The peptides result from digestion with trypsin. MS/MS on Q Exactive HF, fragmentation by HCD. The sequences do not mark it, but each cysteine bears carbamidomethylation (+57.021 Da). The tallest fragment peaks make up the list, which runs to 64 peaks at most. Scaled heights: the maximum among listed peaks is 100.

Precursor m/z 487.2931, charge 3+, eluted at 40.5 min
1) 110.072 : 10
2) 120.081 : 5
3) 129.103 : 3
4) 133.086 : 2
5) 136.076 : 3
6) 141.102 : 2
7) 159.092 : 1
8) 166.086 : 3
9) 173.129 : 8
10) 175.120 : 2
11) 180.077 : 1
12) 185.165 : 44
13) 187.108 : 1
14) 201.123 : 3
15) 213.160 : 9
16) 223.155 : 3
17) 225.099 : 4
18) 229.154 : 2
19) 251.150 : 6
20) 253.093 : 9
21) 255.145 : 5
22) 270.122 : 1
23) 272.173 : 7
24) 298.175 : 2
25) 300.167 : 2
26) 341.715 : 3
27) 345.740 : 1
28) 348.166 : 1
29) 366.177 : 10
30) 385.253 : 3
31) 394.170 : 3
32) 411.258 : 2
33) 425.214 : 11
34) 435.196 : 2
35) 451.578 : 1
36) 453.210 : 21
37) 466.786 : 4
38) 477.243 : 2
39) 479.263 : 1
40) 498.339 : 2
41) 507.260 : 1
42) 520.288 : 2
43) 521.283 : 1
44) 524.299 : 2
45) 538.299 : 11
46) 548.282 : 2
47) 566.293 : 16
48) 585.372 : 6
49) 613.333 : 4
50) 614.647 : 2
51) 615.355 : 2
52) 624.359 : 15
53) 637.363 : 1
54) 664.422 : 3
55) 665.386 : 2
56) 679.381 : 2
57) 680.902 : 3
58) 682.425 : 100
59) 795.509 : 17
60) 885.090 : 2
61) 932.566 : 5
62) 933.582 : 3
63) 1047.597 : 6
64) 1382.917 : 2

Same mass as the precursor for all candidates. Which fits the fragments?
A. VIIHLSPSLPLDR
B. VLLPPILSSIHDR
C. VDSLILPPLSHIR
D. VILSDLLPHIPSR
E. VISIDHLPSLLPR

E.

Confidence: near certain, 99%
Explained peaks:
Imm-H: 110.072
internal IS-CO: 173.129
y1: 175.120
a2: 185.165
internal IS: 201.123
b2: 213.160
internal HL-CO: 223.155
internal DH-CO: 225.099
internal HL: 251.150
internal DH: 253.093
y2-NH3: 255.145
y2: 272.173
internal LPS: 298.175
y6 2+: 341.715
internal IDH: 366.177
y3: 385.253
internal LPSL: 411.258
internal SIDH: 453.210
y8 2+: 466.786
internal IDHL: 479.263
y4: 498.339
y9 2+: 524.299
y5: 585.372
y11-H2O 2+: 615.355
y11 2+: 624.359
y6-H2O: 664.422
y12 2+: 680.902
y6: 682.425
y7: 795.509
y8: 932.566
y9: 1047.597